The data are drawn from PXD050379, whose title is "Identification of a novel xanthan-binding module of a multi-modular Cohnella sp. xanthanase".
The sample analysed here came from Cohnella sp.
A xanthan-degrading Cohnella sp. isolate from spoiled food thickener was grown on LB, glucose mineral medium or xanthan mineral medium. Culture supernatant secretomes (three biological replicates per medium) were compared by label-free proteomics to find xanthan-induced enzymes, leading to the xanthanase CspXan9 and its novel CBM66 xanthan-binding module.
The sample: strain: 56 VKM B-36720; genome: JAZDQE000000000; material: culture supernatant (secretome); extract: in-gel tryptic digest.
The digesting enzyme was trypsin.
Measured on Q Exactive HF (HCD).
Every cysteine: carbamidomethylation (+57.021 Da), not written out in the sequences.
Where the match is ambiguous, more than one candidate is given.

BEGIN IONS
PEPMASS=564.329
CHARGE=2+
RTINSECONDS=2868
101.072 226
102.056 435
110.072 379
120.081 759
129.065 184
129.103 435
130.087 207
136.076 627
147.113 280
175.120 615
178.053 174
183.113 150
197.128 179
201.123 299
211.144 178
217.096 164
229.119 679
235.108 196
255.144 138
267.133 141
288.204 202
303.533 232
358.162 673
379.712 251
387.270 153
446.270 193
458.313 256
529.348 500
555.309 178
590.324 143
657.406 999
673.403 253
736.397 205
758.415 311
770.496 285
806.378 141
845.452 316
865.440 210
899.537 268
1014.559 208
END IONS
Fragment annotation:
ion	m/z
y1 +R	175.120
y2 +L	288.204
y3 +V	387.270
y4 +A	458.313
y5 +A	529.348
y6 +Q	657.406
y7 +I	770.496
y8 +E	899.537
y9 +D	1014.559
b2 +LD	229.119
b3 +E	358.162
a2	201.123
Imm-Q	101.072
Imm-E	102.056
Interpretation: LDEIQAAVLR [0.99]
Mods: none
Formula: C49H86N14O16
Explained intensity: 47%
Bond coverage: 9 of 9
Protein: DegT/DnrJ/EryC1/StrS family aminotransferase (KB449_35585, A0ABT6TWX8)
Protein positions: 230-239